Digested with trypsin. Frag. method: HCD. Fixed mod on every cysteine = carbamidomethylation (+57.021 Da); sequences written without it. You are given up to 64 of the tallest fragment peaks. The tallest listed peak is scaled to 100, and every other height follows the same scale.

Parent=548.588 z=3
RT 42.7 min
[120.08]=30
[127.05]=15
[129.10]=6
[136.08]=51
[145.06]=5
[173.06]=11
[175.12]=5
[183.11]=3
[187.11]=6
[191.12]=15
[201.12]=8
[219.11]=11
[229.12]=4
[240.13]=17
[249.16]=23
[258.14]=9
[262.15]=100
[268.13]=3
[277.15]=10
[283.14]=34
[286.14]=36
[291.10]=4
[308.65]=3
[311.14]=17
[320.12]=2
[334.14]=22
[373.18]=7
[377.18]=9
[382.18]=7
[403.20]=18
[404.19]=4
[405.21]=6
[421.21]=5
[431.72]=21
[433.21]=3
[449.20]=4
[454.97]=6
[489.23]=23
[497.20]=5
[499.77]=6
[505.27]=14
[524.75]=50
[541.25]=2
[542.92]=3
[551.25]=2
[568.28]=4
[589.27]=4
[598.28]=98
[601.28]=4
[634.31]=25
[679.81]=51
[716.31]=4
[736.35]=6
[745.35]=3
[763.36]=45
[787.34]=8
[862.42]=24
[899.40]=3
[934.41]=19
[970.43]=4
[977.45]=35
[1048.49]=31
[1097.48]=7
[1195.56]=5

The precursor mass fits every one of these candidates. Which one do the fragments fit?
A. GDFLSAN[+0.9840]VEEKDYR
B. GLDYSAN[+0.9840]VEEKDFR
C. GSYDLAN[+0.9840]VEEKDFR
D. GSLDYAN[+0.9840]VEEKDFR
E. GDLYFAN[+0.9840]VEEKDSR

Best fit: E
In terms of matched b and y ions, the counts are 6 for A, 7 for B, 3 for C, 5 for D and 20 for E.

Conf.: secure, 99%
Assigned peaks: y1 = 175.12, y2 = 262.15, y3 = 377.18, y4 = 505.27, y5 = 634.31, y6 = 763.36, y6++ = 382.18, y7 = 862.42, y7++ = 431.72, y8 = 977.45, y8++ = 489.23, y9 = 1048.49, y9++ = 524.75, y10 = 1195.56, y10++ = 598.28, y11++ = 679.81, y12++ = 736.35, b2 = 173.06, b3 = 286.14, b4 = 449.20, y5-H2O++ = 308.65, y6-H2O = 745.35, y6-H2O++ = 373.18, y10-H2O++ = 589.27, b3-H2O = 268.13, a2 = 145.06, a3 = 258.14, a4 = 421.21, precursor-NH3+++ = 542.92, FA-CO internal = 191.12, DL-CO internal = 201.12, FA internal = 219.11, DL internal = 229.12, LY-CO internal = 249.16, LY internal = 277.15, YF-CO internal = 283.14, YF internal = 311.14, FAN[+0.9840] internal = 334.14, FAN[+0.9840]V internal = 433.21, YFAN[+0.9840] internal = 497.20, imm. F = 120.08, imm. Y = 136.08